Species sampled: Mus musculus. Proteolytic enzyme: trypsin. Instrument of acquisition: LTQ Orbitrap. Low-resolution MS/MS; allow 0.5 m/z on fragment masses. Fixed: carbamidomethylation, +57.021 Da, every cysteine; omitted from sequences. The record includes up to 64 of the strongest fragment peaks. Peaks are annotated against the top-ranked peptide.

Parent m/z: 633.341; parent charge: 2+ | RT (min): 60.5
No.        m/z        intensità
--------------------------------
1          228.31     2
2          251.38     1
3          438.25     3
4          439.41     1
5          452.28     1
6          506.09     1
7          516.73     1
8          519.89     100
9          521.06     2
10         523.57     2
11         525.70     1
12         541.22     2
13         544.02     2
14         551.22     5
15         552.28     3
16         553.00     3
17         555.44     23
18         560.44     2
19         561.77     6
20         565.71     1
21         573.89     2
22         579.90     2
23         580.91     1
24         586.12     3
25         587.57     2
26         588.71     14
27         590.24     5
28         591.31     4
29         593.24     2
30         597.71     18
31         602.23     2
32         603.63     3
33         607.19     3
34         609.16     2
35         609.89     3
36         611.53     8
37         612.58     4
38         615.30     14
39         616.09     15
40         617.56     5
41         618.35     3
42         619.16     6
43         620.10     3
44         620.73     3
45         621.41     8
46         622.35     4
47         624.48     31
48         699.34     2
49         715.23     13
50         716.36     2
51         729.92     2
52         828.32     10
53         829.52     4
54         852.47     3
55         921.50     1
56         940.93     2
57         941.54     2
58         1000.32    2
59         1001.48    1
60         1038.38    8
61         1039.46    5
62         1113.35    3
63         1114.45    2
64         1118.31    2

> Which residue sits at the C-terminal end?
Residue: lysine (K).

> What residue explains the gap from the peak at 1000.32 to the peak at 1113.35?
They sit 113.03 apart, and that matches leucine or isoleucine (L/I) (residue mass 113.08).

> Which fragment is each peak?
519.89 = y8++; 624.48 = prec-H2O++; 555.44 = y9++ or y4; 715.23 = y5; 828.32 = y6; 1038.38 = y8; 551.22 = b6; 1039.46 = y8 isotope; 829.52 = y6 isotope; 1113.35 = b10; 438.25 = b5; 1000.32 = b9; 716.36 = y5 isotope; 1114.45 = b10 isotope; 941.54 = y7; 1001.48 = b9 isotope

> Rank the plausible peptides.
VGAPLICCEIK(+6.02), high

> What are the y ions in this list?
y5, y6, y7 and y8.

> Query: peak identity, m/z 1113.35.
The ion b10 accounts for m/z 1113.35: the first 10 residues (VGAPLICCEI), charge 1+.

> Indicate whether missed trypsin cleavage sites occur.
None.